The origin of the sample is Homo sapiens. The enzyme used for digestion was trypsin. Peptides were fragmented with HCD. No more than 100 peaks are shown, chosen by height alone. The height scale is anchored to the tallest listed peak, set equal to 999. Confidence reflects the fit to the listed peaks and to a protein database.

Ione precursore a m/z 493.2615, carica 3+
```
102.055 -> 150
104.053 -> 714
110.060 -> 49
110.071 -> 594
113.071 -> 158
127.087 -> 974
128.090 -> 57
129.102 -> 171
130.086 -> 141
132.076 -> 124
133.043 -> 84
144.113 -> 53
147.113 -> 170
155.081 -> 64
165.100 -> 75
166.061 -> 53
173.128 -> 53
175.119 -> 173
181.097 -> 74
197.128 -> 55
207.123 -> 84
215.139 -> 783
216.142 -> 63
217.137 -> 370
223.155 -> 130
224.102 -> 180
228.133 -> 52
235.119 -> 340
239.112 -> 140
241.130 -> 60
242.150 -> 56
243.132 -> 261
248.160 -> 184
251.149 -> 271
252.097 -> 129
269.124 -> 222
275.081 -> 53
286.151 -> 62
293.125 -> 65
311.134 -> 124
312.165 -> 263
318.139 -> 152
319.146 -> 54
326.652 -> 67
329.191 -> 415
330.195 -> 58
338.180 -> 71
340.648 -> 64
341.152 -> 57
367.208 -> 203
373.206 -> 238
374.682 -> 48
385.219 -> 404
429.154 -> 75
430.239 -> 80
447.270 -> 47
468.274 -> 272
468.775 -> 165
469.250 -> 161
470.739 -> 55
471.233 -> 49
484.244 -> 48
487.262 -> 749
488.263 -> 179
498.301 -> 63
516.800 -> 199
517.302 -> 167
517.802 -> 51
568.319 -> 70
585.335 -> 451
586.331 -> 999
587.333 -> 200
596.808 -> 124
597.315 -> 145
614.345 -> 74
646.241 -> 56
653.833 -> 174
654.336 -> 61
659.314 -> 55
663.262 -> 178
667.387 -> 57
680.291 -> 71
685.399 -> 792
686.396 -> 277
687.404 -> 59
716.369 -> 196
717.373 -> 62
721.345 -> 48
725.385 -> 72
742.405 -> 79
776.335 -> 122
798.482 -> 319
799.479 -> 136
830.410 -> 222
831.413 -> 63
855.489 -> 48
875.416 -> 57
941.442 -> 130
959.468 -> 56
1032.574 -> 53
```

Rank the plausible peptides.
(carb)-KNC(cam)PHIVVGTPGR - almost certain, 99%

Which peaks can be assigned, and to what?
586.331 [y6+], 685.399 [y7+], 487.262 [y5+], 110.071 [H immonium], 329.191 [y3+], 798.482 [y8+], 468.274 [y9++], 312.165 [y3-NH3+], 269.124 [b2-NH3+], 587.333 [y6+ 13C], 516.800 [y10++], 488.263 [y5+ 13C], 663.262 [b5-NH3+], 653.833 [y12++], 175.119 [y1+], 517.302 [y10++ 13C], 468.775 [y9++ 13C], 469.250 [y5-H2O+], 799.479 [y8+ 13C], 596.808 [y11++], 133.043 [C(cam) immonium], 430.239 [y4+], 165.100 [y3++], 429.154 [b3-NH3+], 680.291 [b5+], 568.319 [y6-H2O+], 340.648 [b5++], 286.151 [b2+], 654.336 [y12++ 13C], 330.195 [y3+ 13C], 875.416 [b7-NH3+], 667.387 [y7-H2O+], 341.152 [b5++ 13C], 144.113 [a1+], 517.802 [y10++ 13C2], 447.270 [internal PHIV]